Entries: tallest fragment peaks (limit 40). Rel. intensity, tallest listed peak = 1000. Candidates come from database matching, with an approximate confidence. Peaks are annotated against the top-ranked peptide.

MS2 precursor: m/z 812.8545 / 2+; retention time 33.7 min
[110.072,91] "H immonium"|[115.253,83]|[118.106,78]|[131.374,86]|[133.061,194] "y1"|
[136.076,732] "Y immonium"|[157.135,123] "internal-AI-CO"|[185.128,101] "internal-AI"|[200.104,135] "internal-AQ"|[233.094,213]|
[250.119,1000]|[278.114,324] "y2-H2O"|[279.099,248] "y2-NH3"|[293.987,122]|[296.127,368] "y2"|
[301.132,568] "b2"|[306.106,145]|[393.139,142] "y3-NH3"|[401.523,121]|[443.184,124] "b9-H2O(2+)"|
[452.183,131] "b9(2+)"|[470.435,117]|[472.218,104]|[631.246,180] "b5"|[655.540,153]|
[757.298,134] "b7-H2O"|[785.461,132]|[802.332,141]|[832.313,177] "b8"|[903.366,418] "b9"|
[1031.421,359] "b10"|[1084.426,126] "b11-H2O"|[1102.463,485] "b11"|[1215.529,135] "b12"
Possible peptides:
1) YHSDQGSGAQAINYN	secure, 99%
PTMs: none
Calculated mass: 1623.6914 Da
Mass error: +1.9 ppm
Neutral mass: 1623.694 Da
Specificity: one end was not made by the enzyme

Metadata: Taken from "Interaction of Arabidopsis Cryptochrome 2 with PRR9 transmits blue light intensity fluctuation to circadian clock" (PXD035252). The origin of the sample is Arabidopsis thaliana. Sample conditions: genotype: PRR9:PRR9-GFP transgenic; material: seedlings; treatment: blue light 40 µmol m-2 s-1; time: 5 h blue light from ZT0 (ZT5); medium: MS medium with 3% sucrose; extract: GFP-Trap immunoprecipitation of PRR9-GFP, on-bead trypsin digest. Digestion of the proteins employed trypsin. Precursors were fragmented using HCD; instrument: Orbitrap Fusion Lumos.